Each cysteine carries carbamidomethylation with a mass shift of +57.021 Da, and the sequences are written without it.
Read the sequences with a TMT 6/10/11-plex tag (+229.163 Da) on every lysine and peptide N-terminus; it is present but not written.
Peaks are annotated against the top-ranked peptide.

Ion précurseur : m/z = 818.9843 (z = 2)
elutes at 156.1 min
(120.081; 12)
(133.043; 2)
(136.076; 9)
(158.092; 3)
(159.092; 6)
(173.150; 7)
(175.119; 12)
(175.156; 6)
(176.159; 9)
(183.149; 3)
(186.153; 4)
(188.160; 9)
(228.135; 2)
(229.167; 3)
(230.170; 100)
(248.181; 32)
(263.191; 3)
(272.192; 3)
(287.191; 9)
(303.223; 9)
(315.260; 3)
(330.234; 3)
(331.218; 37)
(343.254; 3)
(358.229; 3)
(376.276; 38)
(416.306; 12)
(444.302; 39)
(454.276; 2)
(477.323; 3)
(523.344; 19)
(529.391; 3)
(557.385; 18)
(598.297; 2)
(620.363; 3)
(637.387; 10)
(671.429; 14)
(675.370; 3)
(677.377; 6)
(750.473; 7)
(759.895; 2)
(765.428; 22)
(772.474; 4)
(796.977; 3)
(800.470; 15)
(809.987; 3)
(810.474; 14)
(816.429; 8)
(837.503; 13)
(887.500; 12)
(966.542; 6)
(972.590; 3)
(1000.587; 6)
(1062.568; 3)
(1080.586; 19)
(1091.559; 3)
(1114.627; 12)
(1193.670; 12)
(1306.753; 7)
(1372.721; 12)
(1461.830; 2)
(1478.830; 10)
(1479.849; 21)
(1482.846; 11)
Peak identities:
- whole tag, 230.170
- b2, 444.302
- y1, 376.276
- b1, 331.218
- y7, 1080.586
- y2, 523.344
- b3, 557.385
- b5, 800.470
- b4, 671.429
- precursor-NH3++, 810.474
- y5, 837.503
- imm. F, 120.081
- b8, 1114.627
- a2, 416.306
- y8, 1193.670
- b6, 887.500
- y3, 637.387
- a1, 303.223
- y4, 750.473
- y9, 1306.753
- b7, 1000.587
- y6, 966.542
- a5, 772.474
- a7, 972.590
- a3, 529.391
- precursor-H2O++, 809.987
- y3-NH3, 620.363
- y7-H2O, 1062.568
- internal-IN, 228.135
Ranking:
  TIINESLNFK, 99%
Modifications: only the fixed ones; Chemical formula: C69[13C]8H127N15[15N]2O21; Theoretical neutral mass: 1635.9602 Da; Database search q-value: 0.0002; From protein: Leucine-rich repeat serine/threonine-protein kinase 2 (LRRK2, Q5S007); Residues: 1503-1512; Protein's organism: Homo sapiens; Measured neutral mass: 1635.954 Da; Residues the ladder does not order: none

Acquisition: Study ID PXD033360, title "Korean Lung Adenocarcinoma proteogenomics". Sample from Homo sapiens. Cryo-pulverized tissue lysed in 8 M urea, reduced, alkylated, LysC/trypsin digested, TMT 10-plex labelled, high-pH reversed-phase fractionated (24 fractions), nanoLC C18 50 cm, 180 min gradient, Q Exactive DDA HCD. The sample was digested using trypsin. Instrument and fragmentation method: Q Exactive, HCD.